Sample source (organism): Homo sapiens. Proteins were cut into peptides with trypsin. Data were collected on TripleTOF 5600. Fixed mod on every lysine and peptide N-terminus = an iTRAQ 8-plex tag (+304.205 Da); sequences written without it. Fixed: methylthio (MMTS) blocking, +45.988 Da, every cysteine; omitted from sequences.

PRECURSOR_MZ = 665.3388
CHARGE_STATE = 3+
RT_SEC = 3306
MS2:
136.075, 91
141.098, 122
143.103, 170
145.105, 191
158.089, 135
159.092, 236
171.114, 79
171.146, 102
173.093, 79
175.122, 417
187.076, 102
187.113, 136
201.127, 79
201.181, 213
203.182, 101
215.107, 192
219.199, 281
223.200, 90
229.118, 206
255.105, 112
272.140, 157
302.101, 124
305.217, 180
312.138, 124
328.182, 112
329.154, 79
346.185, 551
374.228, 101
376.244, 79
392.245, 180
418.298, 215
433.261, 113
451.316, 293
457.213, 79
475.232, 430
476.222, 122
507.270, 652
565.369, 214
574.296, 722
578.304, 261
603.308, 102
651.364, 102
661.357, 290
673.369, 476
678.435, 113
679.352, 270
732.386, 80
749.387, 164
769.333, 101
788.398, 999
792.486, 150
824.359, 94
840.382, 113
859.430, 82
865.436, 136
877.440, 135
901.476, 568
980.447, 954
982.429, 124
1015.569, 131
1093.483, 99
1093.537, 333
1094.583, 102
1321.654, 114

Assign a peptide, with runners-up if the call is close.
SDATADDLIDVVEGNR (0.99)

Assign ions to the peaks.
173.093  internal AT
175.122  y1
229.118  internal DL
272.140  y2-NH3
302.101  internal ADD
305.217  whole tag
328.182  y6-H2O^2
329.154  y3-NH3
346.185  y3
392.245  b1
457.213  y4-H2O
475.232  y4
507.270  b2
574.296  y5
578.304  b3
651.364  a4
661.357  b4-H2O
673.369  y6
679.352  b4
732.386  b5-H2O
788.398  y7
865.436  b6
901.476  y8
980.447  b7
1093.537  b8
1321.654  b10

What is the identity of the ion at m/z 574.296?
m/z 574.296 = y5; the last 5 residues (VEGNR), charge 1+.

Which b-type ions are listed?
b1, b2, b3, b4, b6, b7, b8 and b10.

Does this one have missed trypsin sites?
No site was missed.